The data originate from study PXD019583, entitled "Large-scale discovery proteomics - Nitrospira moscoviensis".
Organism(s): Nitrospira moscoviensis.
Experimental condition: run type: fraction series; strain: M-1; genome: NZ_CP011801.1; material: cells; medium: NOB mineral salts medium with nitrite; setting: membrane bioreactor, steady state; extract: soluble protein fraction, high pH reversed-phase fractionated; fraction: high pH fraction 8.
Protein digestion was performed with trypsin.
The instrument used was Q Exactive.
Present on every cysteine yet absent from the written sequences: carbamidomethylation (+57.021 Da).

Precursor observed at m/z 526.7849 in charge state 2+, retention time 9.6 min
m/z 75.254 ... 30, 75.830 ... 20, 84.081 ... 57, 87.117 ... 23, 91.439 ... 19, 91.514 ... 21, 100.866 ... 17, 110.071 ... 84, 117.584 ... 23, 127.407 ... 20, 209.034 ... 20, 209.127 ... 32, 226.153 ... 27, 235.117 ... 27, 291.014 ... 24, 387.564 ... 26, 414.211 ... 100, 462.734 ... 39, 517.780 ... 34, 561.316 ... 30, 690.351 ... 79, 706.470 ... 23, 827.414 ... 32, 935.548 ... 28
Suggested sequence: KPHEAAMLR (near certain)
Mods: none
Matched intensity: 65%
Cleavages seen: 4 of 8
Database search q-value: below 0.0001
Order not shown by the fragments: A5-R9
Peak annotations:
- y5, 561.316
- y6, 690.351
- y7, 827.414
- y7(2+), 414.211
- y8(2+), 462.734
- b2, 226.153
- b2-NH3, 209.127
- prec-H2O(2+), 517.780
- int PH, 235.117
- imm K-NH3, 84.081
- imm H, 110.071